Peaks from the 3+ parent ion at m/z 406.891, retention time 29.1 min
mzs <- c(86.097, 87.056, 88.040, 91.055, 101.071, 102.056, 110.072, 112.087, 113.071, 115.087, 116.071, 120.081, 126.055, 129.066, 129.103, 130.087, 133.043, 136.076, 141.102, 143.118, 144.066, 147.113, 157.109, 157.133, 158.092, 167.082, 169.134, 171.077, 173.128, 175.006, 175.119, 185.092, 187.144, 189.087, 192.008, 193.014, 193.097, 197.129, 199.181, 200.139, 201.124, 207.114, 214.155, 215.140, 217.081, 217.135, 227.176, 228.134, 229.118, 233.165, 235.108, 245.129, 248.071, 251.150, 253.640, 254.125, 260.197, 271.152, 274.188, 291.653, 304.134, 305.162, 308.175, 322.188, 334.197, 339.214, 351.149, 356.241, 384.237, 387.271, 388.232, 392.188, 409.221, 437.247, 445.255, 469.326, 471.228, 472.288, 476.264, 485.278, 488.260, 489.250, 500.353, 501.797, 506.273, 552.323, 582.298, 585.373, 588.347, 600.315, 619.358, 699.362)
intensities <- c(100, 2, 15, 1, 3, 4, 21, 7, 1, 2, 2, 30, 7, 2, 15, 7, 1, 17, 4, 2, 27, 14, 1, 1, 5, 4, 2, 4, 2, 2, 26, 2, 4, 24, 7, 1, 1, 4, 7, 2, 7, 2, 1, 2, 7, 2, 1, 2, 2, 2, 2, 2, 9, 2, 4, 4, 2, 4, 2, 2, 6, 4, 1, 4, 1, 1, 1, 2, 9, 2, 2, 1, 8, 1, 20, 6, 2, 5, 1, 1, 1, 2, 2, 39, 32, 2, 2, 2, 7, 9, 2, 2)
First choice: DTLNRIPSFR [near certain]
Modifications: none; Elemental formula: C53H87N17O16; Theoretical neutral mass: 1217.6517 Da; Share of listed intensity explained: 62%; Organism: Mus musculus; Neutral mass: 1217.651 Da
Peak annotations:
86.10  Imm-L/I
501.80  y8^2
506.27  y4
120.08  Imm-F
175.12  y1
189.09  a2
445.26  y7^2
88.04  a1
384.24  LNR internal
600.32  b5
409.22  y3
217.08  b2
112.09  Imm-R-17
158.09  y1-17
271.15  NR internal
322.19  y2
167.08  PS-18 internal
253.64  y4^2
197.13  TL-18 internal
187.14  TL-28 internal
305.16  y2-17
291.65  b5-18^2
200.14  LN-28 internal
207.11  SF-28 internal
489.25  y4-17
87.06  Imm-N
215.14  TL internal
619.36  y5
245.13  y4-17^2
185.09  PS internal
552.32  y9^2
582.30  b5-18
228.13  LN internal
235.11  SF internal
388.23  y6^2
157.11  y1-18
488.26  y4-18

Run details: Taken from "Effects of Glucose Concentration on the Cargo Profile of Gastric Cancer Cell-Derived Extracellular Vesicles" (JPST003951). Derived from Mus musculus. The proteins had been digested by trypsin. Mass spectrometer: Q Exactive.